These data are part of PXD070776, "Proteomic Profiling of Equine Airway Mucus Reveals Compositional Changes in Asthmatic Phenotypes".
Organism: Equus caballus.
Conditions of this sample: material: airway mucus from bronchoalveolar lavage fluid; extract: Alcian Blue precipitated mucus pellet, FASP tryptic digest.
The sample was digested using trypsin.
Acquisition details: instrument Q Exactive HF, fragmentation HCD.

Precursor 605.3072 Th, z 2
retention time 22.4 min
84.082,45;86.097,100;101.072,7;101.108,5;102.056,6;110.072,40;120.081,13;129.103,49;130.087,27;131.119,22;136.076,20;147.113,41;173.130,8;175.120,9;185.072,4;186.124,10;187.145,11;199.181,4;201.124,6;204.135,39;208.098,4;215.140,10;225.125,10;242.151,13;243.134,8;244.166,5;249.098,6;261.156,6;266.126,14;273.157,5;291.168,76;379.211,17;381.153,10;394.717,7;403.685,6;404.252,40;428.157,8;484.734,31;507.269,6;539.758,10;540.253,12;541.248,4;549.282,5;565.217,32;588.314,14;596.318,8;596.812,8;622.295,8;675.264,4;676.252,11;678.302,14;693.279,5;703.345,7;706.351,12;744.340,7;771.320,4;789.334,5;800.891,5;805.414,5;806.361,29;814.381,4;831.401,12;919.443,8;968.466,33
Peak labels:
| m/z | ion |
|---|---|
| 147.113 | y1+ +K |
| 204.135 | y2+ +G |
| 291.168 | y3+ +S |
| 404.252 | y4+ +L |
| 403.685 | b6++ |
| 129.103 | y1-H2O+ |
| 130.087 | y1-NH3+ |
| 186.124 | y2-H2O+ |
| 273.157 | y3-H2O+ |
| 84.082 | immonium K-NH3 |
| 86.097 | immonium L/I |
| 101.108 | immonium K |
| 102.056 | immonium E |
| 136.076 | immonium Y |
Likeliest peptide: YIEDERLSGK, probability 0.45; else something unlisted, probability 0.55
Observed mass: 1208.600 Da